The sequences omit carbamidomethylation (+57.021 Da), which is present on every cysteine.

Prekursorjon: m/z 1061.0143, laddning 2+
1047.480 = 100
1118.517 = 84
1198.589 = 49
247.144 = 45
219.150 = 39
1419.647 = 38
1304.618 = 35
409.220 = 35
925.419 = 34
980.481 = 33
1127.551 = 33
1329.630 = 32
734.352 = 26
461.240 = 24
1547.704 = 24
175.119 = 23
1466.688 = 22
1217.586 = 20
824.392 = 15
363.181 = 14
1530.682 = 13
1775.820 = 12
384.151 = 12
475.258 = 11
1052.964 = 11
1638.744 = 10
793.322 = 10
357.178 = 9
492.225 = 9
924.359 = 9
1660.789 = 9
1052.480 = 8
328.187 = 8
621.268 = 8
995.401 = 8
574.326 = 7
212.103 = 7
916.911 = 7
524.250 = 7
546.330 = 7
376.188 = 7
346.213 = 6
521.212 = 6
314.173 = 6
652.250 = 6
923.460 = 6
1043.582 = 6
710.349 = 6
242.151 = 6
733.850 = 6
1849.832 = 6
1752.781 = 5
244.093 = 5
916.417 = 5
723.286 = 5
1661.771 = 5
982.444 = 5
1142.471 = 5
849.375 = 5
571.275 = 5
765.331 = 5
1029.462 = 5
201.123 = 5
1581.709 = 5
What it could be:
  FVVDLQDSVAPTDIEEGMR - 0.99
Elemental formula: C91H145N23O33S
Calculated mass: 2120.0096 Da
Error: +2.1 ppm
Backbone bonds with an ion: 15 of 18
Protein's organism: Bombyx mori
Neutral mass: 2120.014 Da
Stretches of unproven order: F1-V2, P11-T12, G17-M18
Matched peaks: 175.119 y1 | 219.150 a2 | 242.151 int. LQ | 244.093 int. QD | 247.144 b2 | 314.173 int. VVD | 328.187 int. VDL | 346.213 b3 | 357.178 int. DLQ | 363.181 y3 | 461.240 b4 | 492.225 y4 | 546.330 a5 | 574.326 b5 | 621.268 y5 | 734.352 y6 | 849.375 y7 | 1029.462 y9-18 | 1047.480 y9 | 1118.517 y10 | 1217.586 y11 | 1304.618 y12 | 1419.647 y13 | 1530.682 y14-17 | 1547.704 y14 | 1660.789 y15 | 1775.820 y16

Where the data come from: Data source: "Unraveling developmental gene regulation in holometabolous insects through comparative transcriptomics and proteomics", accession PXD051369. Species sampled: Bombyx mori. Sample details: material: whole animal; time: egg, freshly laid (white); stage: egg. For digestion, trypsin was used. Fragmentation was carried out by HCD, with Orbitrap Exploris 480 as the instrument.